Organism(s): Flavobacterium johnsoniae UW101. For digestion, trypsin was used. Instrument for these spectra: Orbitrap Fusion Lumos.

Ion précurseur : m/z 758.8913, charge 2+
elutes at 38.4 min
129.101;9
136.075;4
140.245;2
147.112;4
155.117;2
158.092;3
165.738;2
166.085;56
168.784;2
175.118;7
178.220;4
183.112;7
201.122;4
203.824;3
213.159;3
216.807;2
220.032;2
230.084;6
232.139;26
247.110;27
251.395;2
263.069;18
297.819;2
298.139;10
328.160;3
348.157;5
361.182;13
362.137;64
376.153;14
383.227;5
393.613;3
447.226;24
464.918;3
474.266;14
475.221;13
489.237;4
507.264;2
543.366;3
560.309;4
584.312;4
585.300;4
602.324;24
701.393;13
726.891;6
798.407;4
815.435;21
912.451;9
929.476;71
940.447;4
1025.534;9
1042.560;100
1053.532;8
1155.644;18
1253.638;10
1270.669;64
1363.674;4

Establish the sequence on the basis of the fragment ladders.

The precursor's neutral mass is 1515.768 Da, given m/z 758.8913 and charge 2+.

y series, C-terminal residue first, counted from water plus a proton (19.018):
y1 175.118: +156.100 = R
y2 232.139: +57.021 = G
y3 361.182: +129.043 = E
y4 474.266: +113.084 = L/I
y5 602.324: +128.058 = Q
y6 701.393: +99.069 = V
y7 815.435: +114.042 = N
y8 929.476: +114.041 = N
y9 1042.560: +113.084 = L/I
y10 1155.644: +113.084 = L/I
y11 1270.669: +115.025 = D
The gap from the last y ion to the whole peptide (MH+) is 246.11, which corresponds to a gap (could be M(+15.99) + V, in either order)

b ladder, read from the N-terminal end, beginning with a proton (1.007):
b2 247.110: +246.103 = a gap (could be M(+15.99) + V, in either order)
b3 362.137: +115.027 = D
b4 475.221: +113.084 = L/I

So far the sequence reads <gap 246.103>DLLNNVQLEGR, with masses in place of the unread parts. Mass does not tell L from I, so L stands for either.

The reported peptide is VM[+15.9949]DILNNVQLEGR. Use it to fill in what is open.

The gap of 246.103 is VM[+15.9949], calculated 246.104.
Total: 1515.772 Da calculated, 1515.768 Da from the precursor.

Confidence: 99%
Annotation: 175.118 = y1; 232.139 = y2; 361.182 = y3; 474.266 = y4; 602.324 = y5; 701.393 = y6; 815.435 = y7; 929.476 = y8; 1042.560 = y9; 1155.644 = y10; 1270.669 = y11; 247.110 = b2; 362.137 = b3; 475.221 = b4; 158.092 = y1-17; 584.312 = y5-18; 585.300 = y5-17; 798.407 = y7-17; 912.451 = y8-17; 1025.534 = y9-17; 1253.638 = y11-17; 183.112 = b2-64; 298.139 = b3-64; 447.226 = a4; 726.891 = precursor-64^2; 263.069 = int. M[+15.9949]D; 328.160 = int. NNV; 376.153 = int. M[+15.9949]DI; 489.237 = int. M[+15.9949]DIL